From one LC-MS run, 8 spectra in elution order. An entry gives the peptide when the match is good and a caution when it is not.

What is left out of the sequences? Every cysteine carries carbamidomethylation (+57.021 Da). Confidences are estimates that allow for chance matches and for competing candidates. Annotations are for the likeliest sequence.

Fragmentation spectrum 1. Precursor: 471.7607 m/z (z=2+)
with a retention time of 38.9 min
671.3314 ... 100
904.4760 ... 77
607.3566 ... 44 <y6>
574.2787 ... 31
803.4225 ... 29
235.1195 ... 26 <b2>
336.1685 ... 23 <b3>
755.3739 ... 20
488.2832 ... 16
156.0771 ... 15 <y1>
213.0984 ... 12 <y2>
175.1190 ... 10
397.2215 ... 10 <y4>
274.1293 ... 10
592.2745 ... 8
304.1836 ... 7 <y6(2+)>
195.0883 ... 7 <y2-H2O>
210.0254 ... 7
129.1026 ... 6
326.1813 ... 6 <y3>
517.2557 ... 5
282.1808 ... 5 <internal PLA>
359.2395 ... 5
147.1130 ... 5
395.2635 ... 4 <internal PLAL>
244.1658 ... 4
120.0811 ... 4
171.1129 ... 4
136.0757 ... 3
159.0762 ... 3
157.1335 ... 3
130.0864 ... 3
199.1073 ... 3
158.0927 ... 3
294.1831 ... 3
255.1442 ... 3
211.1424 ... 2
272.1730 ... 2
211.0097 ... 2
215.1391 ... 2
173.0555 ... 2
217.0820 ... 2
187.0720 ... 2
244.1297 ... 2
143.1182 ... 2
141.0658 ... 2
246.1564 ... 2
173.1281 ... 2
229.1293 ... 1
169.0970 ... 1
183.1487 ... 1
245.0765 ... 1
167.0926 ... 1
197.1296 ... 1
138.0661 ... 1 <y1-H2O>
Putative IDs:
1) HPTPLALGH [99%]
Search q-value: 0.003 | Neutral mass: 941.507 Da | Termini: one end was not made by the enzyme | Residues whose order the peaks leave open: H1-P2, P4-L5

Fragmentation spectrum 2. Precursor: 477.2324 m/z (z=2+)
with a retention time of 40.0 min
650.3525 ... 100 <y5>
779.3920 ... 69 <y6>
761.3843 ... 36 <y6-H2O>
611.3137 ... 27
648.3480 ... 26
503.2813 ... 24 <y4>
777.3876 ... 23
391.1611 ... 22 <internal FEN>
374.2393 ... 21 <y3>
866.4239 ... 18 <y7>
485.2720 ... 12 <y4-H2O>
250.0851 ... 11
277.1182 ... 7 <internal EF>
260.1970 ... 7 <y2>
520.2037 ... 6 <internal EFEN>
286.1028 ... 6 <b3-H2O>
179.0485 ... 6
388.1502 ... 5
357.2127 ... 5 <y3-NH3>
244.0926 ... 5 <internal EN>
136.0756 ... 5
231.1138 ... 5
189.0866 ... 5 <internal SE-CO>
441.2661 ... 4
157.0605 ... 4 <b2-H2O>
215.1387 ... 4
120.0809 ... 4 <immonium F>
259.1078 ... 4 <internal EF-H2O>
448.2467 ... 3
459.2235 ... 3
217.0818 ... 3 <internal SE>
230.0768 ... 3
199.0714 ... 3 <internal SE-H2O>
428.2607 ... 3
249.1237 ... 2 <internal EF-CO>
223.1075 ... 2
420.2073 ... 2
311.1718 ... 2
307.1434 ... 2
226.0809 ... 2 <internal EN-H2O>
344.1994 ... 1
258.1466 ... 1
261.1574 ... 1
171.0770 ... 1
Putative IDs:
1) SSEFENIK [99%]
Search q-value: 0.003 | Neutral mass: 952.450 Da | Termini: one end was not made by the enzyme | Residues whose order the peaks leave open: I7-K8

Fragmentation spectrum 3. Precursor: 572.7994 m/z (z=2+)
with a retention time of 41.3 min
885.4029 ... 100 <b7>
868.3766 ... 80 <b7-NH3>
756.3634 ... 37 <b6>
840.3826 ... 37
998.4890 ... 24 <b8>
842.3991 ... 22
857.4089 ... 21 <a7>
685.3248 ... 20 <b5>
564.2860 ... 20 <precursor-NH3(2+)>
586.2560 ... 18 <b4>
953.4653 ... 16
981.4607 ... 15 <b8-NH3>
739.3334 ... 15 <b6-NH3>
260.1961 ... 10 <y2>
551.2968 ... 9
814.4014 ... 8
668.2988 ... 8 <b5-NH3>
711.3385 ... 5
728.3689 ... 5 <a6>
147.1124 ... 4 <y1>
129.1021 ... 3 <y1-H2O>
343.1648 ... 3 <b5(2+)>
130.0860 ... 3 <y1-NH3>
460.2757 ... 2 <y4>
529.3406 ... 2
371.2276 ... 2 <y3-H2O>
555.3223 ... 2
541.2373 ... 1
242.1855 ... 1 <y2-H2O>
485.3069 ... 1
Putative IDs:
1) [Carbamyl]-REQEVAELK [70%]
Neutral mass: 1143.584 Da

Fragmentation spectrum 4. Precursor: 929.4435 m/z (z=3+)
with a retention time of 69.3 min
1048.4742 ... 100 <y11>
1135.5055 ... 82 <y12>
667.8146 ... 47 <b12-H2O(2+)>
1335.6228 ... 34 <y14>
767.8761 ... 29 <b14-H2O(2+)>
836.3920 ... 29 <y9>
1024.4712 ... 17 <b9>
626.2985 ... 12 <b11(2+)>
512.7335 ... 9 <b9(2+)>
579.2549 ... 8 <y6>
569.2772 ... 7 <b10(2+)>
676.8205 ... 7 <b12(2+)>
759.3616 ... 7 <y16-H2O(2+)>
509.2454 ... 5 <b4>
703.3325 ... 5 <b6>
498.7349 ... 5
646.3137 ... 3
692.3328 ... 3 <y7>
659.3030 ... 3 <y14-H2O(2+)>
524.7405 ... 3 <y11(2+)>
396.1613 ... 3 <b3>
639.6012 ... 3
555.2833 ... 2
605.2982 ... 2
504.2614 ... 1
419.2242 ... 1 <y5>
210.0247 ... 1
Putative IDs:
1) [Carbamyl]-TNHIGHTGYLNTVTVSPDGSLCASGGK [85%]
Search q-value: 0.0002 | Neutral mass: 2785.309 Da | Residues whose order the peaks leave open: T1-H3, G5-H6, T7-Y9, T14-V15, P17-D18, G19-S20, A23-K27

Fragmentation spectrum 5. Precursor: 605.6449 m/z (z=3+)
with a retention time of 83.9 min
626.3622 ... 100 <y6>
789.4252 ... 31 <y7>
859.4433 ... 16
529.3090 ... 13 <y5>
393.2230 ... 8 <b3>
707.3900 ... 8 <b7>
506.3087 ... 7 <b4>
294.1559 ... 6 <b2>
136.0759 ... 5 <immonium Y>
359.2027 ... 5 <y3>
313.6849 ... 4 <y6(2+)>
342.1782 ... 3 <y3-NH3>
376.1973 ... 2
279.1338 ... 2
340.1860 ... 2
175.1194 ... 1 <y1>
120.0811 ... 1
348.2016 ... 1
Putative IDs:
1) [Carbamyl]-HIVLSGGSTMYPGLPSR [85%]
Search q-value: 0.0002 | Neutral mass: 1813.913 Da | Residues whose order the peaks leave open: H1-I2, S5-G7, S8-M10, G13-L14, P15-S16

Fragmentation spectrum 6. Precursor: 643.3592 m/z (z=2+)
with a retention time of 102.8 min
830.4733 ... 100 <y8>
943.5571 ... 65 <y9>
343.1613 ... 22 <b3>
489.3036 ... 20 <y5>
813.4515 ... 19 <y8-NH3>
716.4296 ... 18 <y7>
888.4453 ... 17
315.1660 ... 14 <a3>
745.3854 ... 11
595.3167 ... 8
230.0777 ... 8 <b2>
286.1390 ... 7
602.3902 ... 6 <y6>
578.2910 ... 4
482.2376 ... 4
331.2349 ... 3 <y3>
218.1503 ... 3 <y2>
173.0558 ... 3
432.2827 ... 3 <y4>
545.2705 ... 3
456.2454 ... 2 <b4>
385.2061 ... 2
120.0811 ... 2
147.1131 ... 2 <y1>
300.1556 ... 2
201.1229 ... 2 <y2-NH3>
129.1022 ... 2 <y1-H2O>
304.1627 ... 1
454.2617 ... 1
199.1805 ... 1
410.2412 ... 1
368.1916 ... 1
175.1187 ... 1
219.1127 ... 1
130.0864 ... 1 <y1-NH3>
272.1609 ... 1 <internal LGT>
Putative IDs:
1) [Carbamyl]-ADLINNLGTIAK [85%]
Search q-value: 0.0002 | Neutral mass: 1284.704 Da | Residues whose order the peaks leave open: A1-D2

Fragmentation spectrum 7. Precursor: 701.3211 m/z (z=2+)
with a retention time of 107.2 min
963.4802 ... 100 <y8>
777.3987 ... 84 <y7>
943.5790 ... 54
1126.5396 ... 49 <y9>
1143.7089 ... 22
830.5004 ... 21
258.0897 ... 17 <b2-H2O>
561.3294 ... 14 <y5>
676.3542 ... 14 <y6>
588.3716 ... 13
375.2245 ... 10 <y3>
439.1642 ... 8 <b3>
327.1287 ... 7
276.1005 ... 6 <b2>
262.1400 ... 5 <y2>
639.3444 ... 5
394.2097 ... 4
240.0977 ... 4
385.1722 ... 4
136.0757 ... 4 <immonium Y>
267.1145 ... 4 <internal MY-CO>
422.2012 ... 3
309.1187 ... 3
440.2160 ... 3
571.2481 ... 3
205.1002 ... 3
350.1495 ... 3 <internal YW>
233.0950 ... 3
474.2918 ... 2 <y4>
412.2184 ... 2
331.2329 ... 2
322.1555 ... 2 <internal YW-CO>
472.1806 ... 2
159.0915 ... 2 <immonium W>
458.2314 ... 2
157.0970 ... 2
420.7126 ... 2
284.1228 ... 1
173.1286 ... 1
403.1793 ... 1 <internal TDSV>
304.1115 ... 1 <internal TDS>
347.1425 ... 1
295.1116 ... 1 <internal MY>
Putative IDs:
1) [Carbamyl]-TMYWTDSVLDK [85%]
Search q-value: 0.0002 | Neutral mass: 1400.628 Da | Residues whose order the peaks leave open: T1-M2, D10-K11

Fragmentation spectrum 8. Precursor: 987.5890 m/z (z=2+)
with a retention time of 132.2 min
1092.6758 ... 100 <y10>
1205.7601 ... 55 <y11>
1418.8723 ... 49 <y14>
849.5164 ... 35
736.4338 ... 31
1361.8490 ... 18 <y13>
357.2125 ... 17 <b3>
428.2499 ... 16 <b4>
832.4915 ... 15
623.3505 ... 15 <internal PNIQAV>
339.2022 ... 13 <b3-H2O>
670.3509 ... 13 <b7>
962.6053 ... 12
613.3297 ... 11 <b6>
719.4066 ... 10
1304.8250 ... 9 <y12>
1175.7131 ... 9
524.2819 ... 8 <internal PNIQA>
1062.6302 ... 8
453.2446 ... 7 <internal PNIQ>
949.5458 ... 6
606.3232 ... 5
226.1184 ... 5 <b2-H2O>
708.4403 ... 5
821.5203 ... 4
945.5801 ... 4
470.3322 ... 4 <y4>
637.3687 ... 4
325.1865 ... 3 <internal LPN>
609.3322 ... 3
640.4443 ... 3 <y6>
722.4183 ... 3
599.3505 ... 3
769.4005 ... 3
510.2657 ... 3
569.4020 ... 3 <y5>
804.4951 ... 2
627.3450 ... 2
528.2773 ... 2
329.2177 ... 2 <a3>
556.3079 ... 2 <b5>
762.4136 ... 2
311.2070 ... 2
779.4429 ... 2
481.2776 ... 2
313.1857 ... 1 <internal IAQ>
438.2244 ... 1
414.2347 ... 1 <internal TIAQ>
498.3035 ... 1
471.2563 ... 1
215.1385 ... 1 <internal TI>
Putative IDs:
1) [Carbamyl]-VTIAQGGVLPNIQAVLLPK [90%]
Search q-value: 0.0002 | Neutral mass: 1973.163 Da | Residues whose order the peaks leave open: V1-I3, P10-Q13, L16-K19

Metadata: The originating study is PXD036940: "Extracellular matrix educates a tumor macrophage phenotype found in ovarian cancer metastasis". organism=Homo sapiens. Proteins were digested with trypsin. Acquisition was done on Q Exactive.